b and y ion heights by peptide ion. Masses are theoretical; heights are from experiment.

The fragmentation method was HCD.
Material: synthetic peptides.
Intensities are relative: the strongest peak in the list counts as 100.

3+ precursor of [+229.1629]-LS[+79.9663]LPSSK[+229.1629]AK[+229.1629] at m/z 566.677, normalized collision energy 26
343.2543	24 [b1]
376.2757	10 [y1]
402.7890	3 [y3^2]
446.3050	10 [y4^2]
447.3128	7 [y2]
489.8210	4 [y5^2]
510.2526	23 [b2]
538.3474	100 [y6^2]
594.8895	87 [y7^2]
623.3367	6 [b3]
626.3593	3 [b7^2]
661.8779	2 [b8^2]
678.3886	5 [y8^2]

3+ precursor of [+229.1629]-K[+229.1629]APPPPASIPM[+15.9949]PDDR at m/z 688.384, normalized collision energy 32
175.1190	19 [y1]
290.1459	39 [y2]
294.2177	7 [b1^2]
329.7362	55 [b2^2]
373.6605	9 [y6^2]
378.2626	100 [b3^2]
426.7890	30 [b4^2]
475.3154	5 [b5^2]
502.2256	9 [y4]
557.7635	2 [y10^2]
559.3604	20 [b7^2]
587.4281	21 [b1]
602.8763	48 [b8^2]
606.2899	20 [y11^2]
649.2610	1 [y5]
654.8163	15 [y12^2]
658.4652	43 [b2]
659.4184	24 [b9^2]
703.3427	24 [y13^2]
746.3138	30 [y6]
755.5180	7 [b3]
781.4625	2 [b11^2]
859.3978	3 [y7]
887.5023	4 [b13^2]
945.0158	3 [b14^2]
946.4299	6 [y8]
1017.4670	5 [y9]
1114.5198	24 [y10]
1117.7134	2 [b7]
1204.7454	5 [b8]
1211.5725	20 [y11]
1308.6252	7 [y12]
1317.8295	8 [b9]
1405.6780	3 [y13]

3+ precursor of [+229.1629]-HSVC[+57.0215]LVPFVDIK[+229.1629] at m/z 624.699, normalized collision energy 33
277.1684	6 [b3^2]
357.1837	100 [b4^2]
367.2291	7 [b1]
376.2757	39 [y1]
413.7258	44 [b5^2]
425.7654	1 [y5^2]
454.2611	6 [b2]
463.2600	9 [b6^2]
474.2918	42 [y6^2]
489.3598	41 [y2]
511.7864	2 [b7^2]
523.8260	1 [y7^2]
553.3296	17 [b3]
604.3867	51 [y3]
703.4551	38 [y4]
713.3602	27 [b4]
826.4443	41 [b5]
850.5236	12 [y5]
925.5127	42 [b6]
947.5764	69 [y6]

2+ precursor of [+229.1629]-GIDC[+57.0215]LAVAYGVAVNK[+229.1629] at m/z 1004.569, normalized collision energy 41
287.1917	32 [b1]
376.2757	36 [y1]
400.2757	19 [b2]
490.3187	46 [y2]
515.3027	91 [b3]
589.3871	22 [y3]
660.4242	30 [y4]
675.3333	56 [b4]
759.4926	6 [y5]
788.4174	58 [b5]
816.5141	21 [y6]
859.4545	100 [b6]
958.5229	50 [b7]
979.5774	15 [y7]
1029.5601	35 [b8]
1050.6145	17 [y8]
1149.6830	6 [y9]
1192.6234	10 [b9]
1220.7201	7 [y10]
1249.6448	14 [b10]
1333.8041	1 [y11]
1348.7133	7 [b11]
1419.7504	5 [b12]
1518.8187	1 [b13]

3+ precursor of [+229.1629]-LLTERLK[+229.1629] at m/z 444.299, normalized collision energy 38
245.1835	2 [y2^2]
323.2341	39 [y3^2]
343.2543	48 [b1]
376.2757	100 [y1]
387.7554	5 [y4^2]
421.7685	37 [b5^2]
456.3383	45 [b2]
489.3598	65 [y2]
494.8213	26 [y6^2]
557.3860	29 [b3]
645.4609	1 [y3]
686.4286	17 [b4]
988.6353	2 [y6]

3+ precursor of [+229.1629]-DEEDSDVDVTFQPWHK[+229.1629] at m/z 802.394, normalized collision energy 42
257.1710	19 [y2^2]
345.1971	16 [b1]
350.2106	4 [y3^2]
376.2757	100 [y1]
398.7370	3 [y4^2]
474.2397	12 [b2]
513.3347	62 [y2]
603.2823	16 [b3]
699.4139	13 [y3]
718.3093	34 [b4]
796.4667	25 [y4]
805.3413	9 [b5]
920.3682	64 [b6]
1019.4366	8 [b7]
1134.4636	38 [b8]
1233.5320	3 [b9]